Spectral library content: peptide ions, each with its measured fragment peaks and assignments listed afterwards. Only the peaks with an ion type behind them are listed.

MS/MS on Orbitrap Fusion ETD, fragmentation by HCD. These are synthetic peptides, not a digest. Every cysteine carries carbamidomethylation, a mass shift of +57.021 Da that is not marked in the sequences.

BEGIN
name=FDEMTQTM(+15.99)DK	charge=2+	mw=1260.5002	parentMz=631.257
# ProductMz,Int.,Ion
1114.435,9,y9
1050.438,6,y9-CH4SO
999.414,11,y8
935.413,6,y8-CH4SO
870.371,8,y7
806.372,6,y7-CH4SO
739.325,21,y6
675.330,10,y6-CH4SO
638.278,6,y5
510.221,10,y4
446.227,5,y4-CH4SO
409.175,5,y3
392.145,14,b3
345.179,2,y3-CH4SO
263.102,23,b2
235.111,15,a2
147.112,6,y1
129.102,100,y1-H2O
120.081,32,F immonium
END
ID confidence: 99%

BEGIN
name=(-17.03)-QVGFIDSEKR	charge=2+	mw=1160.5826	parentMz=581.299
# ProductMz,Int.,Ion
951.490,8,y8
894.467,3,y7
747.399,73,y6
730.374,3,y6-NH3
729.390,4,y6-H2O
634.315,100,y5
617.292,5,y5-NH3
616.304,6,y5-H2O
572.290,6,precursor-H2O++
528.279,5,b5
519.288,36,y4
500.285,7,a5
476.248,22,y8++
447.737,10,y7++
432.255,4,y3
415.197,33,b4
387.202,45,a4
376.187,2,int FID
374.203,20,y6++
365.198,2,y6-H2O++
317.662,2,y5++
303.213,23,y2
268.131,2,b3
261.160,2,int FI
240.133,2,a3
233.164,4,int FI-CO
211.107,5,b2
205.097,3,int GF
183.113,9,a2
177.102,19,int GF-CO
175.119,12,y1
120.081,62,F immonium
END
ID confidence: 99%

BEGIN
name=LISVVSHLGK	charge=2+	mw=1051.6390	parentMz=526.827
# ProductMz,Int.,Ion
939.566,5,y9
826.477,100,y8
809.453,4,y8-NH3
808.460,14,y8-H2O
739.447,10,y7
640.377,23,y6
623.350,13,y6-NH3
541.309,14,y5
470.284,6,y9++
454.277,6,y4
413.742,8,y8++
395.265,4,b4-H2O
317.218,4,y3
314.207,6,b3
296.196,6,b3-H2O
227.175,22,b2
204.134,4,y2
201.123,4,int IS
199.180,78,a2
173.128,4,int IS-CO
147.113,8,y1
130.086,4,y1-NH3
129.102,5,y1-H2O
END
ID confidence: 99%

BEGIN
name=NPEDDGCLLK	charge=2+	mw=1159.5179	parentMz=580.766
# ProductMz,Int.,Ion
1046.479,5,y9
949.428,41,y8
931.418,27,y8-H2O
820.385,46,y7
705.360,18,y6
590.332,32,y5
572.253,10,precursor-NH3++
571.760,11,precursor-H2O++
533.310,5,y4
523.744,100,y9++
514.739,12,y9-H2O++
373.282,8,y3
341.144,6,b3
324.117,10,b3-NH3
260.196,21,y2
227.102,8,int PE
212.102,12,b2
199.108,8,int PE-CO
195.076,17,b2-NH3
184.108,10,a2
147.113,34,y1
130.086,13,y1-NH3
129.102,23,y1-H2O
END
ID confidence: 99%